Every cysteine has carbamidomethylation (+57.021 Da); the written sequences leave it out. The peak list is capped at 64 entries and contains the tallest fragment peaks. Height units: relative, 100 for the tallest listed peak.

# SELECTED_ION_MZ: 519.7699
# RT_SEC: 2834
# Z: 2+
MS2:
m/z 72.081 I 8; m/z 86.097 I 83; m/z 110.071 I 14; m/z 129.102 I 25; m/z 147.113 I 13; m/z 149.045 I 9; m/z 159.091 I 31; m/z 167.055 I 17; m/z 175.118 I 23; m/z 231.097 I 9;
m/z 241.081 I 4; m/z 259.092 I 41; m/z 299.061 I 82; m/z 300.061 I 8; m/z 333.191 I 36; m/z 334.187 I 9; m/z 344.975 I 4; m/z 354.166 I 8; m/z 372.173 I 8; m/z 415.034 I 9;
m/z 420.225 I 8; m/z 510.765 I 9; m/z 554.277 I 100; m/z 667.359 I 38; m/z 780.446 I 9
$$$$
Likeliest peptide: EELLGANHR
Estimated confidence: 0.99
Molecular formula: C43H71N15O15 | Calculated mass: 1037.5254 Da | Error: -0.2 ppm | Bonds covered: 4 of 8 | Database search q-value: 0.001 | Protein match: Sensory box protein (PP_2258, Q88KN2) | Protein's organism: Pseudomonas putida | Neutral mass: 1037.525 Da | Order taken from the database: G5-H8
Peak assignments: 175.118 is y1, 554.277 is y5, 667.359 is y6, 334.187 is y6^2+, 780.446 is y7, 259.092 is b2, 372.173 is b3, 241.081 is b2-H2O, 354.166 is b3-H2O, 231.097 is a2, 510.765 is parent-H2O^2+, 86.097 is imm(L/I), 110.071 is imm(H)

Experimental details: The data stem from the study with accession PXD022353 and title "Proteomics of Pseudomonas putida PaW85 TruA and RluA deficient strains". The biological source of the sample is Pseudomonas putida KT2440. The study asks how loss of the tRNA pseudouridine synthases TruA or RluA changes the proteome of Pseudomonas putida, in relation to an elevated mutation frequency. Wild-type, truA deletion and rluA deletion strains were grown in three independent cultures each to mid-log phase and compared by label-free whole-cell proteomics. Conditions of this sample: strain: PaW85 (KT2440 isogenic); material: whole cells; genotype: rluA deletion; medium: M9 glucose + casamino acids; time: mid-log phase. Digestion enzyme: trypsin. Data were collected on LTQ Orbitrap XL.